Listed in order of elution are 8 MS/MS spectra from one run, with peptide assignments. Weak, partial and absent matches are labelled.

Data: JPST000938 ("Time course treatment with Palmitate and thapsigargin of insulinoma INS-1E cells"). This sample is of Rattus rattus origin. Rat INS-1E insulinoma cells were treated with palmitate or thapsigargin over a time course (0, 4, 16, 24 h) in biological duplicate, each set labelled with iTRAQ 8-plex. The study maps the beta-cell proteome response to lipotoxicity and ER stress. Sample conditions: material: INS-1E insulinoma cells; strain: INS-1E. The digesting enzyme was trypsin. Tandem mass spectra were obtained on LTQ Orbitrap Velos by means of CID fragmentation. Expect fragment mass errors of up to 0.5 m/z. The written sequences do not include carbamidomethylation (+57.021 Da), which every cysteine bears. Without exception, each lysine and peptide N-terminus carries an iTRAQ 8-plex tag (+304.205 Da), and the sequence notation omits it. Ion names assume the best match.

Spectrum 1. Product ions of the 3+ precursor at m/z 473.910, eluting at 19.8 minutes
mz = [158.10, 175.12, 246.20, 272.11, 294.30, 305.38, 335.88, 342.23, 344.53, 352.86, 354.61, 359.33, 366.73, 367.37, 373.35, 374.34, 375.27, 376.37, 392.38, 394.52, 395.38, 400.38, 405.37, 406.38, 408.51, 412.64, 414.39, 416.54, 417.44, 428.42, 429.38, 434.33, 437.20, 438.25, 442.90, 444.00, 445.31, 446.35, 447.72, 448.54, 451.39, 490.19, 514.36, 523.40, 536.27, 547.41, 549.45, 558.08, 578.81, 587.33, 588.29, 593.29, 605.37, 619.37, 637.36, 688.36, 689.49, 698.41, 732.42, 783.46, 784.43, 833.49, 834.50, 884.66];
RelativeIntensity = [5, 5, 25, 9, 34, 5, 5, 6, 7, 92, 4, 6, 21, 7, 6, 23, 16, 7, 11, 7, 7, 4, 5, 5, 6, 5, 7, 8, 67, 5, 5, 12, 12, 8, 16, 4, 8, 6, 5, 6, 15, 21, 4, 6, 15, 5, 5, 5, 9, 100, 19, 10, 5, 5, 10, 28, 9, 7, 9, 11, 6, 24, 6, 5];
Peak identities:
y1-NH3: 158.10
y1: 175.12
y2: 246.20
y5++: 294.30
b4++: 366.73
y3: 375.27
y7-H2O++: 392.38
b5++: 417.44
a1: 437.20
y8++: 442.90
y4: 490.19
b7++: 523.40
b2: 536.27
b8-H2O++: 578.81
y5: 587.33
y5 isotope: 588.29
b3: 619.37
y6: 688.36
y6 isotope: 689.49
b4: 732.42
y7-H2O: 783.46
b5: 833.49
b5 isotope: 834.50
Candidates:
1. CAT(-h2o)ITPDEAR, probability 0.80
Observed mass: 1418.708 Da

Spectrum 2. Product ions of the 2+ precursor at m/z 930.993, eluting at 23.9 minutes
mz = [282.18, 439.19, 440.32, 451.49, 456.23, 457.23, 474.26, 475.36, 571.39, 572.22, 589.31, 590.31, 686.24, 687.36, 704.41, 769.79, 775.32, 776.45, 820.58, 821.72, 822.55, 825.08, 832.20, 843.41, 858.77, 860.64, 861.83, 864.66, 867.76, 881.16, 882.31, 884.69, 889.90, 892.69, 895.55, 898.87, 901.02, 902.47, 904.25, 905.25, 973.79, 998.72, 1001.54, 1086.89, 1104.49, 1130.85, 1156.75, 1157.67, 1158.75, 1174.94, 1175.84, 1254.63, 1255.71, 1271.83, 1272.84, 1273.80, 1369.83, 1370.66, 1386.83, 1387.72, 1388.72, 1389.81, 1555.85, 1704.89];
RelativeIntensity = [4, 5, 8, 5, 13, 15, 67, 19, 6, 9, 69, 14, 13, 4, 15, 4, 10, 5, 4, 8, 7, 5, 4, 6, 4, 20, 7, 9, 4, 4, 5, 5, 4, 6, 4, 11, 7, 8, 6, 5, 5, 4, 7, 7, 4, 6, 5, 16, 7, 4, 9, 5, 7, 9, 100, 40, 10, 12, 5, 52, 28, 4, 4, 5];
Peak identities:
y4-H2O: 456.23
y4-NH3: 457.23
y4: 474.26
y4 isotope: 475.36
y5-H2O: 571.39
y5-NH3: 572.22
y5: 589.31
y5 isotope: 590.31
y6-H2O: 686.24
y6: 704.41
y7: 775.32
y7 isotope: 776.45
b5-NH3: 843.41
b5: 860.64
b5 isotope: 861.83
b6: 973.79
y9: 1001.54
b7: 1086.89
b8: 1157.67
b8 isotope: 1158.75
b9-H2O: 1254.63
b9-NH3: 1255.71
b9: 1272.84
b9 isotope: 1273.80
b10-H2O: 1369.83
b10-NH3: 1370.66
b10: 1387.72
b10 isotope: 1388.72
b12-NH3: 1555.85
Candidates:
1. NGRVEIIAN(deam)DQGNR, probability 0.99
Modified residues: deamidation on N9
Observed mass: 1859.971 Da
Order not fixed by the main ion series: N1-E5, Q11-R14

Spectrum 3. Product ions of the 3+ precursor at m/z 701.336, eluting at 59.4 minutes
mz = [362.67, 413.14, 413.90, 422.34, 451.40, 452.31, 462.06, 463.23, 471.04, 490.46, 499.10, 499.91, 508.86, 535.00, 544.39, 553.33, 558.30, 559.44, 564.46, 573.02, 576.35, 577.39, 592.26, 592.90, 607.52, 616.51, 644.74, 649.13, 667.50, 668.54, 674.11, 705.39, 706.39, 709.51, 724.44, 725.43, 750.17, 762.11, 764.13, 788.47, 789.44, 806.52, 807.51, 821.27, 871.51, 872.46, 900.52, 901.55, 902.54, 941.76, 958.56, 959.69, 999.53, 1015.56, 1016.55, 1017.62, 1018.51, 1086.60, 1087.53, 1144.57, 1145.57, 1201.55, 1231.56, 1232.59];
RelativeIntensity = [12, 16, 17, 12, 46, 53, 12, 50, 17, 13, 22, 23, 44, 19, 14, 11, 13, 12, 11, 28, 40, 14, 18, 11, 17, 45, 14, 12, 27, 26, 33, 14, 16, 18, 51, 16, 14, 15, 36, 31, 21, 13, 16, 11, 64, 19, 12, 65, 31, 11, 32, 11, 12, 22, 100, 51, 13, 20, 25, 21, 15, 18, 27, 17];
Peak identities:
b1: 452.31
y3: 463.23
y8++: 508.86
b8-H2O++: 535.00
b2: 553.33
y4-H2O: 558.30
y10++: 573.02
y4: 576.35
y4 isotope: 577.39
b9++: 592.26
y11++: 616.51
b10++: 649.13
b3: 667.50
y5: 705.39
b4-H2O: 706.39
b4: 724.44
b4 isotope: 725.43
b12++: 764.13
y6-H2O: 788.47
y6: 806.52
b5: 871.51
b5 isotope: 872.46
b14++: 900.52
y7-H2O: 901.55
y7-H2O isotope: 902.54
b6: 958.56
b6 isotope: 959.69
y8-NH3: 999.53
b7: 1015.56
y8: 1016.55
y8 isotope: 1017.62
b8: 1086.60
y9: 1087.53
y10: 1144.57
y10 isotope: 1145.57
y11: 1231.56
y11 isotope: 1232.59
Candidates:
1. M(ox)TNGFSGAD(-h2o)LTEICQR, probability 0.50
2. M(ox)TNGFSGADLT(-h2o)EICQR, probability 0.30
Observed mass: 2100.986 Da

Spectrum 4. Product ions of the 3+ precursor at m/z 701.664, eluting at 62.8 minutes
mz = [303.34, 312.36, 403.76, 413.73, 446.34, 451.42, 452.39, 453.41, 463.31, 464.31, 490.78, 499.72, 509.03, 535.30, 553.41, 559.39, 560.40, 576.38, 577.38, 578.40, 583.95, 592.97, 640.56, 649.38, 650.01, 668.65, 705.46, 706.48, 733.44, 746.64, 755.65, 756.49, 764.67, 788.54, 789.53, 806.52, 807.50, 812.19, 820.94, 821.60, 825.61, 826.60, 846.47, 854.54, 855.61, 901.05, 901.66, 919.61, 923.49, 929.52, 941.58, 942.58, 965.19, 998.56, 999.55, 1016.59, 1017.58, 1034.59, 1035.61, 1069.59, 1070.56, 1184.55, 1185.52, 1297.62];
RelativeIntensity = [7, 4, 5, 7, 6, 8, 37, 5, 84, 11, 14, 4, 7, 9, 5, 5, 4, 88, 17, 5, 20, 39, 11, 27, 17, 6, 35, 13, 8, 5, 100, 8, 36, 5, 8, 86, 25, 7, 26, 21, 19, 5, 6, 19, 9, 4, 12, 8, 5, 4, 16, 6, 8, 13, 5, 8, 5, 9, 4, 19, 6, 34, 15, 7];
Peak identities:
y2: 303.34
y6++: 403.76
y3-NH3: 446.34
b1: 452.39
b1 isotope: 453.41
y3: 463.31
y3 isotope: 464.31
b8++ or b2-H2O: 535.30
y4-NH3: 559.39
y4: 576.38
y4 isotope: 577.38
b9-H2O++: 583.95
b9++: 592.97
b10-H2O++: 640.56
b10++: 649.38
y5: 705.46
y5 isotope: 706.48
b12-H2O++: 755.65
b12++: 764.67
y6-H2O: 788.54
y6-NH3: 789.53
y6: 806.52
y6 isotope: 807.50
b13++: 820.94
b5: 854.54
b5 isotope: 855.61
b14++: 901.05
y7: 919.61
b6-H2O: 923.49
b6: 941.58
b6 isotope: 942.58
b15++: 965.19
b7: 998.56
b7 isotope: 999.55
y8-H2O: 1016.59
y8: 1034.59
y8 isotope: 1035.61
b8: 1069.59
b8 isotope: 1070.56
b9: 1184.55
b9 isotope: 1185.52
b10: 1297.62
Candidates:
1. M(ox)TN(-nh3)GFSGADLTEICQR, probability 0.70
Observed mass: 2101.970 Da

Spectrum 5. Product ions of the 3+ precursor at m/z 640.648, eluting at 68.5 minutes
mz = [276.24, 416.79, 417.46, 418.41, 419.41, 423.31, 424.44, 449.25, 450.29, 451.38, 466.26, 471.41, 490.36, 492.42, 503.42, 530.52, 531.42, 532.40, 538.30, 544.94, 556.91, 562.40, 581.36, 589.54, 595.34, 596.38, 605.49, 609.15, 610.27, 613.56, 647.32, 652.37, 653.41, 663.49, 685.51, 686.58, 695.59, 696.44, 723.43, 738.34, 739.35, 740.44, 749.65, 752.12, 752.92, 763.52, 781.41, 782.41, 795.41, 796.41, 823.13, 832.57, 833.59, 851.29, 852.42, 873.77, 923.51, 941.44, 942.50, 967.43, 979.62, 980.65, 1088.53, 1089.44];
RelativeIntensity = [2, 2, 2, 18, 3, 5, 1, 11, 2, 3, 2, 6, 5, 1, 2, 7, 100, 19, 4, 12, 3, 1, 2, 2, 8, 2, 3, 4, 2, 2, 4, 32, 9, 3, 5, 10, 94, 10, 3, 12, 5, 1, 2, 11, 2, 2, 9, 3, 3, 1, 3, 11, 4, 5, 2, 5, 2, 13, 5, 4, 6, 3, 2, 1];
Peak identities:
y2: 276.24
b1: 418.41
b1 isotope: 419.41
y3: 423.31
y3 isotope: 424.44
y8++: 471.41
a2: 503.42
b2: 531.42
b2 isotope: 532.40
y4: 538.30
y9++: 544.94
y5: 595.34
y5 isotope: 596.38
y6: 652.37
y6 isotope: 653.41
b9++: 663.49
b4: 685.51
y12-H2O++: 686.58
y12++: 695.59
y13++: 752.12
y7: 781.41
y7 isotope: 782.41
b12++: 823.13
b5: 832.57
b5 isotope: 833.59
y8: 941.44
y8 isotope: 942.50
b6: 979.62
b6 isotope: 980.65
y9: 1088.53
y9 isotope: 1089.44
Candidates:
1. IIPGFM(ox)CQ(deam)GGDFTR, probability 0.95
Modified residues: oxidation on M6 and deamidation on Q8
Observed mass: 1918.922 Da
Order not fixed by the main ion series: P3-G4, T13-R14

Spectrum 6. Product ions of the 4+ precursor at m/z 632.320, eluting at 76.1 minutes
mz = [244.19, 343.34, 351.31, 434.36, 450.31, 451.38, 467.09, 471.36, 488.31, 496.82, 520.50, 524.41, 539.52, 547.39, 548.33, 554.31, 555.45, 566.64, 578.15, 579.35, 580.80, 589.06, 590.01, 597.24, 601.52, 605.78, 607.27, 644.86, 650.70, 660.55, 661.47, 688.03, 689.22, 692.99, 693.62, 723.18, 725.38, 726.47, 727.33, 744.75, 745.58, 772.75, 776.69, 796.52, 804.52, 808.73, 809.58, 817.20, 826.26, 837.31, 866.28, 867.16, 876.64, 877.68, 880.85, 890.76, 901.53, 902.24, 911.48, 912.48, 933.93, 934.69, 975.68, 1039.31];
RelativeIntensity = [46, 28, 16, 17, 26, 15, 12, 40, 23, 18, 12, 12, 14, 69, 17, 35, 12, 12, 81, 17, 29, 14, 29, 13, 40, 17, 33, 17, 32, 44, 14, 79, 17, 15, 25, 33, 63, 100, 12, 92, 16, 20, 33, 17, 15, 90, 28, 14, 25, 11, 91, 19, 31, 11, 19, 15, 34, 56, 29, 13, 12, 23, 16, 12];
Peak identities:
y3 or b1: 434.36
y8++: 520.50
b2: 547.39
b2 isotope: 548.33
b3: 660.55
b3 isotope: 661.47
b9++: 688.03
y5: 725.38
b10++: 744.75
y12++: 776.69
y6: 796.52
b11++: 808.73
y13++: 826.26
b12++: 866.28
b5: 876.64
b5 isotope: 877.68
y14++: 890.76
b13++: 901.53
y7: 911.48
y7 isotope: 912.48
y15++: 933.93
b6: 975.68
Candidates:
1. EILSEVERNLQDAM(diox)QVCR, probability 0.85
Modified residues: dioxidation on M14
Observed mass: 2525.251 Da
Order not fixed by the main ion series: E1-I2, E7-N9, M14-R18

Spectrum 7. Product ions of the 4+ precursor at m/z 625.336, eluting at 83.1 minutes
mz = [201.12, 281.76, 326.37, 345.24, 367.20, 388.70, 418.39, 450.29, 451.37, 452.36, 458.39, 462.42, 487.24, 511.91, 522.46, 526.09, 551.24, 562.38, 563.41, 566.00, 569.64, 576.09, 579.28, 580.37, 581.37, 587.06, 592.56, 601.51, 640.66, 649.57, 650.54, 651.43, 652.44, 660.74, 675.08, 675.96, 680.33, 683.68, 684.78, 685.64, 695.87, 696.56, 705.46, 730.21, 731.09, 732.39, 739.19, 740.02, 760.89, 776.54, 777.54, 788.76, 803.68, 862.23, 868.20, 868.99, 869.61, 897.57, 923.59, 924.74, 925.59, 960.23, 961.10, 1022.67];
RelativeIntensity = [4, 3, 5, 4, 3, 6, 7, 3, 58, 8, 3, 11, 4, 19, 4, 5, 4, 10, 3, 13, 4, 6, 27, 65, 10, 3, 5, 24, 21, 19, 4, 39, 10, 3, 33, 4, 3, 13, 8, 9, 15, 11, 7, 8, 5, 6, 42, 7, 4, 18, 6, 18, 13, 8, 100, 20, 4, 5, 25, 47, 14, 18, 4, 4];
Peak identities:
y3++: 326.37
b1: 418.39
y1: 451.37
y1 isotope: 452.36
y5++: 458.39
b6++: 462.42
b7++: 511.91
y6++: 522.46
y2-H2O: 562.38
y7++: 566.00
y2: 580.37
y2 isotope: 581.37
y8++: 601.51
b9++: 649.57
y3: 651.43
y3 isotope: 652.44
y9++: 675.08
b4: 705.46
y10++: 739.19
b5: 776.54
b5 isotope: 777.54
y11++: 788.76
y12++: 862.23
b13++: 868.20
b6: 923.59
b14++: 924.74
b15++: 960.23
b7: 1022.67
Candidates:
1. ITGEAFVQFASQELAEK and a sodium ion in place of a proton (+21.982 Da), position not fixed by the fragments, probability 0.90
Observed mass: 2497.315 Da

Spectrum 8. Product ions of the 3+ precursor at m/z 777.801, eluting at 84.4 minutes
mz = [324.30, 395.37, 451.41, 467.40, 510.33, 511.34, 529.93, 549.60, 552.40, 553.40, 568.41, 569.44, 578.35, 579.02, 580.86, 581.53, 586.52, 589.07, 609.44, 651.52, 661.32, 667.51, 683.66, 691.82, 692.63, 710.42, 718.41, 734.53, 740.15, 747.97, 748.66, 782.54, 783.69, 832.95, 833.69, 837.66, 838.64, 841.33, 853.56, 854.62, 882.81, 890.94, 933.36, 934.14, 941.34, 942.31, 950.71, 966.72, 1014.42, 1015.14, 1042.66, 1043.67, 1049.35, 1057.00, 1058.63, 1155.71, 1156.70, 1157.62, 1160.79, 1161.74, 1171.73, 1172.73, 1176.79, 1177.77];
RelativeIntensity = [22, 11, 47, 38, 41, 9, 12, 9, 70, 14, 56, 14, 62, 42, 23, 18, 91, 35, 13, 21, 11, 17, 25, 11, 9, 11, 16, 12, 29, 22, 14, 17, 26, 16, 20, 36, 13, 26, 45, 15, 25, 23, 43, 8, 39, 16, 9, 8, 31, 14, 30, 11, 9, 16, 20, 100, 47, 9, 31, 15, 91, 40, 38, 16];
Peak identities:
y1: 451.41
b8++: 529.93
y2: 552.40
y2 isotope: 553.40
y8++: 580.86
b9++: 586.52
y3: 651.52
b5: 718.41
b12++: 747.97
b13++: 783.69
y5: 837.66
y5 isotope: 838.64
b14++: 841.33
b16++: 941.34
y6: 950.71
b8: 1058.63
y8: 1160.79
y8 isotope: 1161.74
b9: 1171.73
b9 isotope: 1172.73
Candidates:
1. EGGLGP(ox)LNIPLLADVTK, probability 0.20
2. EGGLGPLNIP(ox)LLADVTK, probability 0.10
Observed mass: 2330.381 Da